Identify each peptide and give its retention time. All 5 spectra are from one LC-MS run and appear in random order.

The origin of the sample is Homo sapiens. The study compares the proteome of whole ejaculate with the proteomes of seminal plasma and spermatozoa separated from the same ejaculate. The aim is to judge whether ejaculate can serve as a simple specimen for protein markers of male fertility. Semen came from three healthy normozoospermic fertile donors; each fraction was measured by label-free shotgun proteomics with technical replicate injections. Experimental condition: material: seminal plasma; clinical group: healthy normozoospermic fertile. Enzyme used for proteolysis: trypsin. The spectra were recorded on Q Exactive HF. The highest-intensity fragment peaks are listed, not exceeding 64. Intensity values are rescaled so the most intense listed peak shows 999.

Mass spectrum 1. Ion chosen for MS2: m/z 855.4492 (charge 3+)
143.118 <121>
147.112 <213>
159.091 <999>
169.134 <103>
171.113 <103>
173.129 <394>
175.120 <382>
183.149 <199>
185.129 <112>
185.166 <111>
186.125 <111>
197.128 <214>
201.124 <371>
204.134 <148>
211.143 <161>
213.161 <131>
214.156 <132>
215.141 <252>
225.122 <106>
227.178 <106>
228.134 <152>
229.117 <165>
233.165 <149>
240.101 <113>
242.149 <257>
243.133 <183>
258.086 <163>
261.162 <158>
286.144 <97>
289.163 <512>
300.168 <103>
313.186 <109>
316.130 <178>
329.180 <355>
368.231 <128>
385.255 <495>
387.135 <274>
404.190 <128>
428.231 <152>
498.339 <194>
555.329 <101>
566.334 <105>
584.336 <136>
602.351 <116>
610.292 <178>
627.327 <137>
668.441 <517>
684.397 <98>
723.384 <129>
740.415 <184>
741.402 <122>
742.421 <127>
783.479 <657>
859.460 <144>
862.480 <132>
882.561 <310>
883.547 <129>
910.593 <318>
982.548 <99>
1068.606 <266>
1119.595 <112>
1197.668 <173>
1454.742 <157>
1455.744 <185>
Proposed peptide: QLWQALLEQPC(+57.02)EWVDGLLPLR (very high)
Marked peaks: 143.118: internal GL-CO, 159.091: immonium W, 171.113: internal GL, 175.120: y1, 183.149: internal LP-CO, 185.129: internal AL, 211.143: internal LP, 214.156: a2, 215.141: internal LE-CO, 225.122: b2-NH3, 227.178: internal LL, 242.149: b2, 243.133: internal LE, 313.186: internal QAL, 316.130: internal EW, 368.231: y3-NH3, 385.255: y3, 387.135: internal PC(+57.02)E, 428.231: b3, 498.339: y4, 610.292: b5-NH3, 627.327: b5, 668.441: y6, 723.384: b6-NH3, 740.415: b6, 783.479: y7, 982.548: b8, 1068.606: y9, 1197.668: y10, 1454.742: y12, 1455.744: y12 M+1
tR = 80.4 min

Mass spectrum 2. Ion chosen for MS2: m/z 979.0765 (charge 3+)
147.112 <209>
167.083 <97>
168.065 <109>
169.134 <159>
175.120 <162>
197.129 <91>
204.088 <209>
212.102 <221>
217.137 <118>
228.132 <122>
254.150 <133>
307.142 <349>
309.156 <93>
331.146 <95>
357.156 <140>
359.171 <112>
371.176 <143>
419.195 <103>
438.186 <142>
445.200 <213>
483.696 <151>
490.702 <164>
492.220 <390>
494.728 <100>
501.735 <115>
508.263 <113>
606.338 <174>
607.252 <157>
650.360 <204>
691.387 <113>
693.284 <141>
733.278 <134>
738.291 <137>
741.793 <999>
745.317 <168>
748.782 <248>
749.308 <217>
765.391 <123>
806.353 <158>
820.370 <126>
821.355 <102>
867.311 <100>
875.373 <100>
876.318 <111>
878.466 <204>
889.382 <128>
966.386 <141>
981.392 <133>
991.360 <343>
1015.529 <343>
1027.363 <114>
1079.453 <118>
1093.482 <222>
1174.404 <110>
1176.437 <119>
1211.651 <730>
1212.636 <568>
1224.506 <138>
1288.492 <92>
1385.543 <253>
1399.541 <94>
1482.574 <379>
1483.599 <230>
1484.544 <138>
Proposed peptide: C(+57.02)PVTYGQC(+57.02)LM(+15.99)LNPPNFC(+57.02)EMDGQC(+57.02)K (very high)
Marked peaks: 147.112: y1, 307.142: y2, 309.156: internal NPP, 357.156: b3, 359.171: internal PNF, 492.220: y4, 607.252: y5, 733.278: y12-NH3²⁺, 738.291: y6, 741.793: y12²⁺, 806.353: b7, 966.386: b8, 1027.363: y8, 1079.453: b9, 1288.492: y10, 1385.543: y11, 1482.574: y12
tR = 57.0 min

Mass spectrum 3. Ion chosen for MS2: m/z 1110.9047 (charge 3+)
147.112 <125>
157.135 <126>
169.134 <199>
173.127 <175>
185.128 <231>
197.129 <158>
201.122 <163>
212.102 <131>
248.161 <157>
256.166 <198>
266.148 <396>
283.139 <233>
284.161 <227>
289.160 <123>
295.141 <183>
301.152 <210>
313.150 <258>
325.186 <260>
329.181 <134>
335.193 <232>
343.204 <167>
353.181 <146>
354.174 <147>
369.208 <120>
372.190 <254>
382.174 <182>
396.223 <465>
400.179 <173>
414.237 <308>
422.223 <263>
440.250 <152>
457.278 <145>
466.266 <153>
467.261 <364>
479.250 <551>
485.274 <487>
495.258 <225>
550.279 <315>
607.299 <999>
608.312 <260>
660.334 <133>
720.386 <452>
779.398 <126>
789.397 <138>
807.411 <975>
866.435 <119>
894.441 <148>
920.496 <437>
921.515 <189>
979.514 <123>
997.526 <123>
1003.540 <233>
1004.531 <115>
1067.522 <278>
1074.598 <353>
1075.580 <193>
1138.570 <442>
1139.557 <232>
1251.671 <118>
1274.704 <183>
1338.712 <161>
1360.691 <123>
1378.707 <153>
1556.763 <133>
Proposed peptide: ALASAAPSQSIFFSPVSISMSLAM(+15.99)LSLGAGSSTK (very high)
Marked peaks: 147.112: y1, 157.135: a2, 169.134: internal PV-CO, 173.127: internal SI-CO, 185.128: b2, 197.129: internal PV, 201.122: internal SI, 248.161: y2, 256.166: b3, 266.148: internal SPV-H2O, 284.161: internal SPV, 295.141: internal PSQ-H2O, 301.152: internal ASAA, 313.150: internal PSQ, 325.186: b4-H2O, 329.181: internal QSI, 335.193: y3, 343.204: b4, 382.174: internal FFS, 396.223: b5-H2O, 400.179: internal PSQS, 414.237: b5, 422.223: y4, 457.278: a6, 467.261: b6-H2O, 479.250: y5, 485.274: b6, 495.258: internal SIFF, 550.279: y6, 607.299: y7, 660.334: internal PSQSIF, 720.386: y8, 779.398: b9-H2O, 789.397: y9-H2O, 807.411: y9, 866.435: b10-H2O, 920.496: y10, 979.514: b11-H2O, 997.526: b11, 1003.540: y11-CH4SO, 1067.522: y11, 1138.570: y12, 1251.671: y13, 1338.712: y14, 1360.691: b14-H2O, 1378.707: b14, 1556.763: y16
tR = 80.3 min

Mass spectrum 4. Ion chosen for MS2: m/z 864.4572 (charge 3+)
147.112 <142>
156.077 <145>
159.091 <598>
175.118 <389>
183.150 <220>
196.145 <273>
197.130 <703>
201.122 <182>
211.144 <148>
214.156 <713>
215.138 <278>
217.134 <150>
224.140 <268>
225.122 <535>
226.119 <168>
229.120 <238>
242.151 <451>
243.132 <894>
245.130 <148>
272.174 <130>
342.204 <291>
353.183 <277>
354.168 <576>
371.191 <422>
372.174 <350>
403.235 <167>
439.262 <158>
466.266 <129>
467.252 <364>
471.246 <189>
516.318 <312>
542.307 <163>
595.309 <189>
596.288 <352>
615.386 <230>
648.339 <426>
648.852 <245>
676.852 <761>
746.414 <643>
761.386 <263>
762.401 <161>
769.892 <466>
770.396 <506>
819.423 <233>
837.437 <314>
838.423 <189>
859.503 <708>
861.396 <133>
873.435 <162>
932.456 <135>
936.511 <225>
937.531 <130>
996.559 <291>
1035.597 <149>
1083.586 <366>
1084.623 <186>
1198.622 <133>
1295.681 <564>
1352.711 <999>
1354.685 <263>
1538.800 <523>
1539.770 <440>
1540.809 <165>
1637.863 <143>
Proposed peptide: QLELELEVVWGPDSHLMVLVER (very high)
Marked peaks: 159.091: immonium W, 175.118: y1, 201.122: internal EV-CO, 214.156: a2, 215.138: internal LE-CO, 224.140: b2-H2O, 225.122: b2-NH3, 229.120: internal EV, 242.151: b2, 243.132: internal LE, 245.130: internal LM, 342.204: internal LEV, 353.183: b3-H2O, 354.168: b3-NH3, 371.191: b3, 372.174: internal ELE, 403.235: y3, 466.266: b4-H2O, 467.252: b4-NH3, 471.246: internal ELEV, 516.318: y4, 542.307: y9²⁺, 595.309: b5-H2O, 596.288: b5-NH3, 615.386: y5, 648.339: y11²⁺, 676.852: y12²⁺, 746.414: y6, 761.386: y13-NH3²⁺, 769.892: y13²⁺, 770.396: y13²⁺ M+1, 819.423: y14²⁺, 837.437: b7-H2O, 838.423: b7-NH3, 859.503: y7, 936.511: b8-H2O, 996.559: y8, 1083.586: y9, 1198.622: y10, 1295.681: y11, 1352.711: y12, 1538.800: y13, 1637.863: y14
tR = 79.5 min

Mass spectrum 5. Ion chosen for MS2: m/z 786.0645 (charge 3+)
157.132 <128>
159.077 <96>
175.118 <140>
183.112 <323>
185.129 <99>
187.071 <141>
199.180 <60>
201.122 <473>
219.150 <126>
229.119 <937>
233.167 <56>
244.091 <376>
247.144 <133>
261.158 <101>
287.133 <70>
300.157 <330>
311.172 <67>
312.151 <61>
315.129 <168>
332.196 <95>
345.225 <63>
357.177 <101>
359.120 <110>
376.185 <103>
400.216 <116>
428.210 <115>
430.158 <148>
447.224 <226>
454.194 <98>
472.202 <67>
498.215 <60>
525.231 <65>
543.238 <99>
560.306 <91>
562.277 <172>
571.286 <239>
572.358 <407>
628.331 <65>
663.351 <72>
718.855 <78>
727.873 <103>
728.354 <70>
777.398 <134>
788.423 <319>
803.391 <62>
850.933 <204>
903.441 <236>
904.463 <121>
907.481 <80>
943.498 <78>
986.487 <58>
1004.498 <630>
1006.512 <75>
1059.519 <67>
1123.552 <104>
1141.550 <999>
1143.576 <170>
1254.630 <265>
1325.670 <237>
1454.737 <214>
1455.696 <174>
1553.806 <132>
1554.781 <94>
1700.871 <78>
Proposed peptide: LDAGDALFVEAIHTDTDNLGIR (very high)
Marked peaks: 157.132: internal AL-CO, 159.077: internal DA-CO, 175.118: y1, 185.129: internal AL, 187.071: internal DA, 201.122: a2, 219.150: internal FV-CO, 229.119: b2, 233.167: internal LF-CO, 244.091: internal DAG, 247.144: internal FV, 261.158: internal LF, 300.157: b3, 315.129: internal AGDA, 332.196: internal ALF, 345.225: y3, 357.177: b4, 359.120: internal DAGD, 376.185: internal FVE, 447.224: internal DALF, 454.194: b5-H2O, 472.202: b5, 525.231: b6-H2O, 543.238: b6, 562.277: y10-H2O²⁺, 571.286: y10²⁺, 572.358: y5, 663.351: y12²⁺, 718.855: y13-H2O²⁺, 727.873: y13²⁺, 777.398: y14²⁺, 788.423: y7, 803.391: b8, 850.933: y15²⁺, 903.441: y8, 907.481: y16²⁺, 986.487: y9-H2O, 1004.498: y9, 1123.552: y10-H2O, 1141.550: y10, 1254.630: y11, 1325.670: y12, 1454.737: y13, 1553.806: y14, 1700.871: y15
tR = 63.0 min